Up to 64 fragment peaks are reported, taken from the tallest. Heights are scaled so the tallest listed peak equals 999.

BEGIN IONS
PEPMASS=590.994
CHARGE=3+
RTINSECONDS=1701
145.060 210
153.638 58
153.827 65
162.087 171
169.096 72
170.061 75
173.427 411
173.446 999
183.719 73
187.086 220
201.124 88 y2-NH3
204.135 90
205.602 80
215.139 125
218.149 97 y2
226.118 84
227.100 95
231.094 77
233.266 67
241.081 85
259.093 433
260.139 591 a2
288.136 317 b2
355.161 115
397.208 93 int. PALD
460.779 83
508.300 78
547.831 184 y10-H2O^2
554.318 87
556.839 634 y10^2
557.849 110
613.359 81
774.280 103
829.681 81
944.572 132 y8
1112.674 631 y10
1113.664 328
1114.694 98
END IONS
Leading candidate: TWEEIPALDKELKAK 90%
Elemental formula: C81H131N19O25
Calculated monoisotopic mass: 1769.9564 Da
Explained intensity: 37%
Cleavages seen: 4 of 14
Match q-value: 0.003
Measured neutral mass: 1769.960 Da

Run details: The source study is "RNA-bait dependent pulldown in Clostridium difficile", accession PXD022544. The sample originates from Clostridioides difficile 630. Experimental condition: strain: 630; material: cell lysate; extract: RNA-bait pull-down eluate (streptavidin beads). The protease used was trypsin. Mass spectrometer: Orbitrap Fusion. Fragmentation method: HCD.